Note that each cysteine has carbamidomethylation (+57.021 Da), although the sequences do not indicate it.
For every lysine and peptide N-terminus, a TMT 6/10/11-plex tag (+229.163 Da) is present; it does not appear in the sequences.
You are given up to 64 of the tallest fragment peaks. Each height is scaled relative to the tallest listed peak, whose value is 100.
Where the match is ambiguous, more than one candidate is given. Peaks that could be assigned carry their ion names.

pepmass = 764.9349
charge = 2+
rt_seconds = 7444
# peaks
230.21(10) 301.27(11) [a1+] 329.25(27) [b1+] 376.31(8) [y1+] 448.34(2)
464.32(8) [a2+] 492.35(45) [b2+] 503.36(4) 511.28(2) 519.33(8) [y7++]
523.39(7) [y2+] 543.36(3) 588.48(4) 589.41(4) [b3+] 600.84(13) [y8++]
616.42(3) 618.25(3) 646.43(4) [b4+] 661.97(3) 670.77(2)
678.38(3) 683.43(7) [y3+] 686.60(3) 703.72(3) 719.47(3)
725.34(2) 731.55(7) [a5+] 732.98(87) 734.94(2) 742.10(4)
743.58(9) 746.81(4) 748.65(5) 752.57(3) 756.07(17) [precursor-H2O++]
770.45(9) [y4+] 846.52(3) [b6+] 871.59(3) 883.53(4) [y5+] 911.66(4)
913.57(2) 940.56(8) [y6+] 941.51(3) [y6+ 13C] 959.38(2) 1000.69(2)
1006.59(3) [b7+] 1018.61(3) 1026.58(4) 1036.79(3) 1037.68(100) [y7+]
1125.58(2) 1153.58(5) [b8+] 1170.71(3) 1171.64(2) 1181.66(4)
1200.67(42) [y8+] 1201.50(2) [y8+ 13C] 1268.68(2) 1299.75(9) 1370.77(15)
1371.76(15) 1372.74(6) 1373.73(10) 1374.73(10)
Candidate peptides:
1. VYPGLSCFK: 99%
Theoretical neutral mass: 1527.8525 Da | Share of listed intensity explained: 56% | Cleavages seen: 8 of 8 | Neutral mass: 1527.855 Da

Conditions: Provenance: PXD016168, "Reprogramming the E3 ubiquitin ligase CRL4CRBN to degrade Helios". Origin (species): Homo sapiens. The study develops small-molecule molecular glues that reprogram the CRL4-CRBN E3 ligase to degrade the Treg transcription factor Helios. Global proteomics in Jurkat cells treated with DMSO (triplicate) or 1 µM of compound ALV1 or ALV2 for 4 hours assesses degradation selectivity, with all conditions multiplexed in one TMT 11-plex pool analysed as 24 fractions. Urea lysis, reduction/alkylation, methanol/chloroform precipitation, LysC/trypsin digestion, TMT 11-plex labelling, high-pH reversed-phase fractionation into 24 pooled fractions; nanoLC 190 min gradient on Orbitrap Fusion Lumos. Sample conditions: run type: fraction series; strain: Jurkat; material: cells; health: T-cell acute lymphoblastic leukemia cell line; time: 4 hours; tmt channels: vehicle (DMSO) x3, ALV1 1 µM, ALV2 1 µM; fraction: 9. Proteins were digested with trypsin. Spectra were recorded on Orbitrap Fusion Lumos using CID fragmentation. The fragment scans are low resolution (about ±0.5 m/z).